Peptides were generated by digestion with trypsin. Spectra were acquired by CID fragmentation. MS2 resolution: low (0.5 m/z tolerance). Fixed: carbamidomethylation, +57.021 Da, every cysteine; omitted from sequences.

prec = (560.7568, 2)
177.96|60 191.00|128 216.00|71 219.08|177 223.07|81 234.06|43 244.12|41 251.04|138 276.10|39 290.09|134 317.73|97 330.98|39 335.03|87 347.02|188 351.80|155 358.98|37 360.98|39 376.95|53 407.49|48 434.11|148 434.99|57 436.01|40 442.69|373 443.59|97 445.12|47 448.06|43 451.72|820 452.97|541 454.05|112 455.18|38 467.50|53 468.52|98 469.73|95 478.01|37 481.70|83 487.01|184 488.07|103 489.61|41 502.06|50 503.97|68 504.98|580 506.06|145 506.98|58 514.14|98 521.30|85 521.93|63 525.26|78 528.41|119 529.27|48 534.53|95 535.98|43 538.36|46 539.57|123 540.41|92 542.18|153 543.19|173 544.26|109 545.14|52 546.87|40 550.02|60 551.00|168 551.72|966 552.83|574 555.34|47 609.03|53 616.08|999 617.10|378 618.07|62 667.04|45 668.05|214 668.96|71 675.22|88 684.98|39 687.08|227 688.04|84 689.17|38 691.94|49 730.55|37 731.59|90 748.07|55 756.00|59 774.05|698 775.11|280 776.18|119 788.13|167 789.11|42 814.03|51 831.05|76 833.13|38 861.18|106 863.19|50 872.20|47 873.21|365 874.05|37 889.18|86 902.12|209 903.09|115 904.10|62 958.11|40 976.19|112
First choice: AFQSAYYDR (99%)
Modifications: none
Error: +0.5 ppm
Explained intensity: 53%
Observed mass: 1119.499 Da
Fragment ions: 191.00: a2, 219.08: b2, 290.09: y2, 347.02: b3, 434.11: b4, 451.72: y7(2+), 452.97: y3, 454.05: y3 13C, 487.01: b5-H2O, 504.98: b5, 506.06: b5 13C, 551.72: prec-H2O(2+), 616.08: y4, 617.10: y4 13C, 668.05: b6, 687.08: y5, 688.04: y5 13C, 774.05: y6, 775.11: y6 13C, 831.05: b7, 902.12: y7, 903.09: y7 13C